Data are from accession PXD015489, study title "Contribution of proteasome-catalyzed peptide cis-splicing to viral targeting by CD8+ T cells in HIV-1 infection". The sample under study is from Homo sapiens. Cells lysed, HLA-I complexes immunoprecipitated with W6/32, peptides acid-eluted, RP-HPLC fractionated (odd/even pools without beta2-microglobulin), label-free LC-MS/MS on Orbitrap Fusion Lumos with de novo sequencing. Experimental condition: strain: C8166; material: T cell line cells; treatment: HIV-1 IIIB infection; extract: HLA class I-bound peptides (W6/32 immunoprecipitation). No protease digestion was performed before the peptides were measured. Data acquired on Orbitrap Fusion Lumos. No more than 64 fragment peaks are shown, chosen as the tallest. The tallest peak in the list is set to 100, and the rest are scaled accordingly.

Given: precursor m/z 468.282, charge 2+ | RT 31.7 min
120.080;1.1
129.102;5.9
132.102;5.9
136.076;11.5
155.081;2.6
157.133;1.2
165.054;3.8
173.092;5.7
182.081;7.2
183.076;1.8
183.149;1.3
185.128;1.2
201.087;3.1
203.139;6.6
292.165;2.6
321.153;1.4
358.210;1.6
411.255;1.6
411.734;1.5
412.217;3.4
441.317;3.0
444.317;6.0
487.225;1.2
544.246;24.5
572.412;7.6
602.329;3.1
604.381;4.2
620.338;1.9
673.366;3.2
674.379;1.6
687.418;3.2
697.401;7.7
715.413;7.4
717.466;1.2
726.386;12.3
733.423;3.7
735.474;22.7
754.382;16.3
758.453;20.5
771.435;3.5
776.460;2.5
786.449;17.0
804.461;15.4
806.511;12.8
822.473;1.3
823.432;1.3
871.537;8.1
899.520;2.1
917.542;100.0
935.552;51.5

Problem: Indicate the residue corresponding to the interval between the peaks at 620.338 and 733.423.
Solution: The step is 113.085; leucine or isoleucine (L/I) has residue mass 113.084 and matches it.

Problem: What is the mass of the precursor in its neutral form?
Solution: 934.549 Da, found by subtracting 1.00728 from the m/z and multiplying the difference by 2.

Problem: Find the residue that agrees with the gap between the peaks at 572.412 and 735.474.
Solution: Peak-to-peak difference 163.062; matches tyrosine (Y), residue mass 163.063.

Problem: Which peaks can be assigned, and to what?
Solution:
y(1)+: 132.102
y(2)+: 203.139
y(4)+: 444.317
y(5)+: 572.412
y(6)+: 735.474
y(7)+: 806.511
b(2)+: 201.087
b(5)+: 620.338
b(6)+: 733.423
b(7)+: 804.461
y(2)-H2O+: 185.128
b(2)-H2O+: 183.076
b(5)-H2O+: 602.329
b(6)-H2O+: 715.413
b(6)-H2O++: 358.210
b(7)-H2O+: 786.449
a(2)+: 173.092
a(7)+: 776.460
precursor+: 935.552
int(KKLA): 441.317
imm(Y): 136.076

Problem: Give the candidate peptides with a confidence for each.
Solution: EAYKKLAL, probability 0.99

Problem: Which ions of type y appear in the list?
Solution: y1, y2, y4, y5, y6 and y7.

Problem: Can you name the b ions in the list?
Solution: b2, b5, b6 and b7.

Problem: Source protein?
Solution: UV-stimulated scaffold protein A (UVSSA, Q2YD98), residues 126 to 133.

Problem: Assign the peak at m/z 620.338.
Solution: The ion b(5)+ gives the peak at m/z 620.338; it corresponds to the first 5 residues (EAYKK), charge 1+.